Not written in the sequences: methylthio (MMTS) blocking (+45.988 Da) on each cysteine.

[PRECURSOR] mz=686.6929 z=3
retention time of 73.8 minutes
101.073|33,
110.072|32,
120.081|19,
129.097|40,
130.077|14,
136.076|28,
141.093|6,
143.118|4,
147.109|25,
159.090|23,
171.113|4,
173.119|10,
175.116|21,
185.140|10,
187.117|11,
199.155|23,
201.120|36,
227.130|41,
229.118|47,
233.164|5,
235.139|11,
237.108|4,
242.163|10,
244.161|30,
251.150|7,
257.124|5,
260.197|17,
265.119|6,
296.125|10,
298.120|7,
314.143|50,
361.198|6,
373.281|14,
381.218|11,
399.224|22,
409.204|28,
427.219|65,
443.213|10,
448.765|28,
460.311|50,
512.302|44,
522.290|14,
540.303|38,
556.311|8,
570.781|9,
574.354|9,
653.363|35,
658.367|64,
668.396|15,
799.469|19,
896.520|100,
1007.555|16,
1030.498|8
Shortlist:
1. LDVYTQWQQPPQTTKPK 90%
Chemical formula: C94H144N24O28; Calculated mass: 2057.0582 Da; Intensity explained: 32%; Protein's organism: Gallus gallus; Order not fixed by the main ion series: L1-D2, V3-Q9, P11-Q12, T13-K15, P16-K17
Identified fragments: {"136.076": "Y immonium", "159.090": "W immonium", "201.120": "a_2", "229.118": "b_2", "244.161": "y_2", "448.765": "y_8^2", "556.311": "internal PQTTK", "574.354": "y_5", "653.363": "internal PPQTTK", "799.469": "y_7", "896.520": "y_8", "1007.555": "y_9-17"}

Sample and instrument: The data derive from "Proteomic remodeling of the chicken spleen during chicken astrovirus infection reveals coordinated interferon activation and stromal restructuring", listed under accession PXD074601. The sample under study is from Gallus gallus. Conditions of this sample: strain: specific-pathogen-free White Leghorn; material: spleen; time: 4 days post-infection. Proteins were cut into peptides with trypsin. The experiment used Q Exactive as its mass spectrometer.